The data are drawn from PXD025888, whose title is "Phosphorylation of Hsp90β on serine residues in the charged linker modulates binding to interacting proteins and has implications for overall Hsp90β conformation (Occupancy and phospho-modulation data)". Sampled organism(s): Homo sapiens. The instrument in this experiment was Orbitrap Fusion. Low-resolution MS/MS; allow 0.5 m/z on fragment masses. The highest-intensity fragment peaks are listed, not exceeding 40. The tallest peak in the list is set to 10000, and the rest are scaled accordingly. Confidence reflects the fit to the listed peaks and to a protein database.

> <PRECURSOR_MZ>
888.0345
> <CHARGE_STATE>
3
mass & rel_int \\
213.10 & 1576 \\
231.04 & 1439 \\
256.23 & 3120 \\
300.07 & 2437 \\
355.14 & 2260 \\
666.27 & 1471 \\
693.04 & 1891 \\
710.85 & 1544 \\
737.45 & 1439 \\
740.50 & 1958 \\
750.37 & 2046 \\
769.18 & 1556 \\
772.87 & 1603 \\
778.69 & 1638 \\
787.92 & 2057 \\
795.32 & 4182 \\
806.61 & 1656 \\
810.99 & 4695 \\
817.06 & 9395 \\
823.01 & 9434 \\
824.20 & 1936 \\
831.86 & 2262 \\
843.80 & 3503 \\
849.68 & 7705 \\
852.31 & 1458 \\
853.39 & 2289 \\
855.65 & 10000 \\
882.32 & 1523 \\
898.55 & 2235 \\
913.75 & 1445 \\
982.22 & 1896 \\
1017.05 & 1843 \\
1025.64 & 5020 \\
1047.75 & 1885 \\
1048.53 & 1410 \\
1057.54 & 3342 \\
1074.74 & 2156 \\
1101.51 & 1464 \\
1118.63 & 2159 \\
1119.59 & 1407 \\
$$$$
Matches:
#1 ETSVS[+79.9663]K[+8.0142]EDTDHEEK[+8.0142]AS[+79.9663]NEDVTK[+8.0142] | possible, 45%
#2 ETS[+79.9663]VSK[+8.0142]EDTDHEEK[+8.0142]AS[+79.9663]NEDVTK[+8.0142] | unlikely, 30%
#3 ETSVSK[+8.0142]EDT[+79.9663]DHEEK[+8.0142]AS[+79.9663]NEDVTK[+8.0142] | unlikely, 10%
From protein: PC4 and SFRS1-interacting protein (PSIP1, O75475); Protein positions: 114-135; Protein's organism: Homo sapiens; Observed mass: 2661.082 Da
Fragment matches for the leading candidate: 855.65 (parent-H3PO4 3+), 849.68 (y14 2+ or b7), 256.23 (y2), 300.07 (b3-H2O or y5 2+), 853.39 (y8-H3PO4), 355.14 (y3), 898.55 (y15-H2O 2+), 1118.63 (y10-H3PO4), 1074.74 (y18-H3PO4 2+), 750.37 (y13-H3PO4 2+), 693.04 (y12-H3PO4 2+), 213.10 (b2-H2O), 882.32 (parent-H2O 3+), 231.04 (b2), 1119.59 (y10-H3PO4 isotope)